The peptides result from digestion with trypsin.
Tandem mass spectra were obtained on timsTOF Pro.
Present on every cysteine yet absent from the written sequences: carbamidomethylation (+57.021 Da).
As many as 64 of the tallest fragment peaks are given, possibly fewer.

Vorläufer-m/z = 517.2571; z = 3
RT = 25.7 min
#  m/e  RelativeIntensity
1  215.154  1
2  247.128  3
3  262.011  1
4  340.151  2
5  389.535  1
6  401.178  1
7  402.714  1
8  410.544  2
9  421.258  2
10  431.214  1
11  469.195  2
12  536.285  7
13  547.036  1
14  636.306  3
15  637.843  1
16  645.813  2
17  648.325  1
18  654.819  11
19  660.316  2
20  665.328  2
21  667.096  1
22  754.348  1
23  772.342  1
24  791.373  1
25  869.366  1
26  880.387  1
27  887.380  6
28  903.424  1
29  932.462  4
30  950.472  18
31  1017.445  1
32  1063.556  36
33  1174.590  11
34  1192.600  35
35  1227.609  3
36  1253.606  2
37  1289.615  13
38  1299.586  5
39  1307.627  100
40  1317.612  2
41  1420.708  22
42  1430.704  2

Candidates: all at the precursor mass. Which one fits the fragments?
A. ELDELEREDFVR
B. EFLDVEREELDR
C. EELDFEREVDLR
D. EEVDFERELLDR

Result: A, ELDELEREDFVR.

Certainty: 0.99
Marked peaks: 340.151: b3-H2O; 401.178: int(RED); 421.258: y3; 469.195: b4-H2O; 536.285: y4; 665.328: y5; 932.462: y7-H2O; 950.472: y7; 1063.556: y8; 1174.590: y9-H2O; 1192.600: y9; 1289.615: y10-H2O; 1307.627: y10; 1420.708: y11